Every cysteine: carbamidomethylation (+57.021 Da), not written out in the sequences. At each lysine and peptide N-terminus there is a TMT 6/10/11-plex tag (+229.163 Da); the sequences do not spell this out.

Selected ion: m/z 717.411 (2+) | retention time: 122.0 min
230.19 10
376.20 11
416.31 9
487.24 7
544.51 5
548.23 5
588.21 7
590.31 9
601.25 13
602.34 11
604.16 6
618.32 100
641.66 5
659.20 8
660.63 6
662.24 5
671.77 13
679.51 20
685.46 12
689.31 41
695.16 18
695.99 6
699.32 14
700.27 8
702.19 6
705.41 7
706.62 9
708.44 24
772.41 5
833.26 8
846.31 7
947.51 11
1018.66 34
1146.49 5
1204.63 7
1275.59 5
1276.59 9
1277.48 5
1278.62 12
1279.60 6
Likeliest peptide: WATALTCLLR (near certain, 99%)
Share of listed intensity explained: 24%; Bonds covered: 6 of 9; From protein: Sphingosine kinase 2 (Sphk2, Q9JIA7); Residues: 118-127; Taxon: Mus musculus; Order not fixed by the main ion series: T6-L8, L9-R10
What each peak is: b1 416.31 | b2 487.24 | b3 588.21 | b4 659.20 | y5 662.24 | prec-H2O++ 708.44 | b5 772.41 | y7 846.31 | y8 947.51 | y9 1018.66 | b8 1146.49

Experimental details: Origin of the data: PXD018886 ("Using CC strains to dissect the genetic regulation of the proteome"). Source species: Mus musculus. Recorded for this sample: material: liver; strain: Collaborative Cross inbred strains (mixed); mixed: 10 Collaborative Cross mice of both sexes plus pooled reference channel. Protein cleavage by trypsin. Run on Orbitrap Fusion Lumos, fragmented with CID. Fragment masses are of low resolution, good to about 0.5 m/z.